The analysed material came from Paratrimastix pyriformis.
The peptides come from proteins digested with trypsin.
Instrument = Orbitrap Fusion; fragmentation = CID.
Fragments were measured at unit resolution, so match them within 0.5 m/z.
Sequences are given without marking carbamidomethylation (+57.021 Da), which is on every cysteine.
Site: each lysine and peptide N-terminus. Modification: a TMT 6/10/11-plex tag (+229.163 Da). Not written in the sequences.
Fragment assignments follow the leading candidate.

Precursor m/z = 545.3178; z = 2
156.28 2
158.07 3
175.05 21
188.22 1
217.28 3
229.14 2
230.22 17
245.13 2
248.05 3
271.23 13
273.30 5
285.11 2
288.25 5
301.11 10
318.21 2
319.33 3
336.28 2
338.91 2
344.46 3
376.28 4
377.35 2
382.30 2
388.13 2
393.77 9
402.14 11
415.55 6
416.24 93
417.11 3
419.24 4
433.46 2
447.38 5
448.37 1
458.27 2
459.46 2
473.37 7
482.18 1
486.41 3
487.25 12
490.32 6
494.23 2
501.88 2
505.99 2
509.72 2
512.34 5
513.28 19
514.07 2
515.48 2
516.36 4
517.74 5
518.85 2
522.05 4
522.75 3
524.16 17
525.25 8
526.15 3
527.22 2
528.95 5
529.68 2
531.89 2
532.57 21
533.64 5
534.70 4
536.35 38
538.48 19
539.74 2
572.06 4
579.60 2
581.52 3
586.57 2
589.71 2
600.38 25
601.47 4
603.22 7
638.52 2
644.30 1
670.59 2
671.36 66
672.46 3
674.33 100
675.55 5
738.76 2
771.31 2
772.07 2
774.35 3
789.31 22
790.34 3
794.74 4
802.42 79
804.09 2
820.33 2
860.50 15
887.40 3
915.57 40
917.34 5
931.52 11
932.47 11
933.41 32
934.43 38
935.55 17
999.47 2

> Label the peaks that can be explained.
y(1)+ 175.05, y(2)+ 288.25, y(3)+ 419.24, y(4)+ 490.32, y(6)+ 674.33, y(7)+ 789.31, b(1)+ 301.11, b(2)+ 416.24, b(3)+ 487.25, b(4)+ 600.38, b(5)+ 671.36, b(6)+ 802.42, b(7)+ 915.57, y(1)-NH3+ 158.07, y(2)-NH3+ 271.23, y(3)-NH3+ 402.14, y(7)-H2O+ 771.31, precursor-H2O++ 536.35, b(2)+ isotope 417.11, b(4)+ isotope 601.47, b(5)+ isotope 672.46, y(7)+ isotope 790.34

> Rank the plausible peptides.
ADALAMLR
Match probability: 99%
Next best: none close

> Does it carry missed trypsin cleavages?
None present.

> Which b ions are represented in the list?
b1, b2, b3, b4, b5, b6 and b7.

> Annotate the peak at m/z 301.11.
m/z: 301.11 | Ion: b(1)+ | Description: the first residue (A), charge 1+